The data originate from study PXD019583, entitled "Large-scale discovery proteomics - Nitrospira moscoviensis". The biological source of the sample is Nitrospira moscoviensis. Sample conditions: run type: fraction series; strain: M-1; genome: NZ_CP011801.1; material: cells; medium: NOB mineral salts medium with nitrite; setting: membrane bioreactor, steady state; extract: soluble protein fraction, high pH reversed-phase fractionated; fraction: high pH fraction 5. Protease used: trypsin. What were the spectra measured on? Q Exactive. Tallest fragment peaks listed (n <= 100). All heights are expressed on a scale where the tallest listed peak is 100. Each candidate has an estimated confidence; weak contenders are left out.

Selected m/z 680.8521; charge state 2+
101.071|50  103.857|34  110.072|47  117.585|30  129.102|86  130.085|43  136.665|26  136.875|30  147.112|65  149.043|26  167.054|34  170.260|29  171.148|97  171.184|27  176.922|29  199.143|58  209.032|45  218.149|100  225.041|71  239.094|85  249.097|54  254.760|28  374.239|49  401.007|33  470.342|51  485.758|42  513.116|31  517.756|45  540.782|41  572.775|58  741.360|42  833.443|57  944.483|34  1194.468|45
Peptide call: VVQHYNVM(ox)GVAK
Match probability: 99%
PTMs: oxidation on M8 | Molecular formula: C60H97N17O17S | Monoisotopic mass: 1359.6969 Da | Mass error: -5.3 ppm | Explained intensity: 48% | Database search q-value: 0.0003 | Source protein: Enoyl-[acyl-carrier-protein] reductase [NADH] (fabI, A0A0K2G6S1) | Position in protein: 150-161 | Order not fixed by the main ion series: H4-N6, V7-M8, G9-V10
Fragment ions:
- 218.149: y2
- 171.148: a2
- 129.102: y1-H2O
- 147.112: y1
- 199.143: b2
- 833.443: y8-CH4SO
- 101.071: imm. Q
- 374.239: y4
- 110.072: imm. H
- 517.756: y9(2+)
- 130.085: y1-NH3
- 741.360: b6
- 485.758: y9-CH4SO(2+)